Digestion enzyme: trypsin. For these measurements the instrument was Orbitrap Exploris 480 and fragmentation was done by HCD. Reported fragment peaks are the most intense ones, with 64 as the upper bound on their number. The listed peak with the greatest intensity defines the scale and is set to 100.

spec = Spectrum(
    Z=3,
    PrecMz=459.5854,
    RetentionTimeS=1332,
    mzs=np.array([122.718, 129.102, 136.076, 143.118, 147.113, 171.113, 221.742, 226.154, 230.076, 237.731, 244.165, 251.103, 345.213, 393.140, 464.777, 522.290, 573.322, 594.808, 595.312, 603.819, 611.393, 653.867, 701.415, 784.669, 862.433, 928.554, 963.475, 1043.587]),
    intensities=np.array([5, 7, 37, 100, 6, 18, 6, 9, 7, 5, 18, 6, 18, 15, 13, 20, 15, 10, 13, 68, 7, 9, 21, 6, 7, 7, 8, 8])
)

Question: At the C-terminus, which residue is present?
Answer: Lysine (K)

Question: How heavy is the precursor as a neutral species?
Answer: 1375.734 Da [(m/z − 1.00728) × 3].

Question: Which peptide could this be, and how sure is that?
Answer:
1) AVYDNLKLDTPK (0.99)

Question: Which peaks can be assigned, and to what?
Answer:
129.102  y1-H2O
136.076  Y immonium
143.118  a2
147.113  y1
171.113  b2
226.154  y2-H2O
230.076  internal DN
244.165  y2
345.213  y3
393.140  internal YDN
464.777  y8++
522.290  y9++
573.322  y5
595.312  y10-NH3++
603.819  y10++
701.415  y6
928.554  y8

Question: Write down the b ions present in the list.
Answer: b2.

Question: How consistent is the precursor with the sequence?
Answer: Theory gives m/z 459.5855; the error is then -0.3 ppm.